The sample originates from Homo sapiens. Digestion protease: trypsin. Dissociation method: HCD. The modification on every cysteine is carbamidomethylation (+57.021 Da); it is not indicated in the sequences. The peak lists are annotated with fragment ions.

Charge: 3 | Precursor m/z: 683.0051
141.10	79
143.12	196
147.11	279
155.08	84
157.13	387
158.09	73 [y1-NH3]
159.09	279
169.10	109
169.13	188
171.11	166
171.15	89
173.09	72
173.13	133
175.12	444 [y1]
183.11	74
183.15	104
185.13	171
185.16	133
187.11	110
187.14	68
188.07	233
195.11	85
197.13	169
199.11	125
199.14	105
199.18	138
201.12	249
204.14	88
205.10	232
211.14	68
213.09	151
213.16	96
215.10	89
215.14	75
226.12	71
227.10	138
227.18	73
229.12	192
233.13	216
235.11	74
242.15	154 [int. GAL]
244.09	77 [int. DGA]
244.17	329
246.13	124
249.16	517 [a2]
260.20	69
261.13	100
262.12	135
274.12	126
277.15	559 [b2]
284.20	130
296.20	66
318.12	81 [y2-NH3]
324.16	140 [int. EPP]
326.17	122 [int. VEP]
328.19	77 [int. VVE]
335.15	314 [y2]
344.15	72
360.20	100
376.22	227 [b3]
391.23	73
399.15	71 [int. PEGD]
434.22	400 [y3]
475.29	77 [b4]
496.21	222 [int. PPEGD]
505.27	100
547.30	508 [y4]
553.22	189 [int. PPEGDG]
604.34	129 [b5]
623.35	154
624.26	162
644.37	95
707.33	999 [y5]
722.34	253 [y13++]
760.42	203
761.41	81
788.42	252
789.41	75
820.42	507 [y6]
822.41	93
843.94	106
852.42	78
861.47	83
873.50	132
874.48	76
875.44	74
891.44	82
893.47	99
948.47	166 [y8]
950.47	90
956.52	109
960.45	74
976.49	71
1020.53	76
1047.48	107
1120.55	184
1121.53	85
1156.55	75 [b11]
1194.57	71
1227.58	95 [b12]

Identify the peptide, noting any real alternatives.
1. YLVVEPPEGDGALCLVCR, 0.99

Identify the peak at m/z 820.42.
The identity of the m/z 820.42 peak is y6: the last 6 residues (LCLVCR), charge 1+.